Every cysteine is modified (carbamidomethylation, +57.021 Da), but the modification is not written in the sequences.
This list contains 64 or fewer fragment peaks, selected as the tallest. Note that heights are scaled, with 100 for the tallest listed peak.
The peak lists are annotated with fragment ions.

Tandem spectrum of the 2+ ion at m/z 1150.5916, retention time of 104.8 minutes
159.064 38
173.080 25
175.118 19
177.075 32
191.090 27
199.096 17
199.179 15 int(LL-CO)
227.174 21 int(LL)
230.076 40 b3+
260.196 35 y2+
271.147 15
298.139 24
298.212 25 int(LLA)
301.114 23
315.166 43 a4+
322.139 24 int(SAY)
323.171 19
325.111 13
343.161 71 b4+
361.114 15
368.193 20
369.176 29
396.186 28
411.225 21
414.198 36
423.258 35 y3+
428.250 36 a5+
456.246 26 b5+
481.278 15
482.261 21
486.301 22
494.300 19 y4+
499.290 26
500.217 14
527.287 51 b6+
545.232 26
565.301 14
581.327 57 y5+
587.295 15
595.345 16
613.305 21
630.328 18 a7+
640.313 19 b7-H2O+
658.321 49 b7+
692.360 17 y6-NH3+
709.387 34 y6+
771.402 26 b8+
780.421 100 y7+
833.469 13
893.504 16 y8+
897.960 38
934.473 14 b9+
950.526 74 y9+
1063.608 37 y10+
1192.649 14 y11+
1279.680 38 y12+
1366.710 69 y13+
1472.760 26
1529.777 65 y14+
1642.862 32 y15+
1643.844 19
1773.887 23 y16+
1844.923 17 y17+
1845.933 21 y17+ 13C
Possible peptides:
  GGDLLAMLYSSELGIAQSAYLK 0.99
Calculated mass: 2299.1770 Da
Precursor error: -3.6 ppm
Matched intensity: 63%
Bonds covered: 18 of 21
Species: Nitrospira moscoviensis

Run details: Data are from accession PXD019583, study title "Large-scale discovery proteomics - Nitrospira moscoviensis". The analysed material came from Nitrospira moscoviensis. Recorded for this sample: run type: fraction series; strain: M-1; genome: NZ_CP011801.1; material: cells; medium: NOB mineral salts medium with nitrite; setting: membrane bioreactor, steady state; extract: soluble protein fraction, high pH reversed-phase fractionated; fraction: high pH fraction 8. The peptides come from proteins digested with trypsin. Instrument = Q Exactive.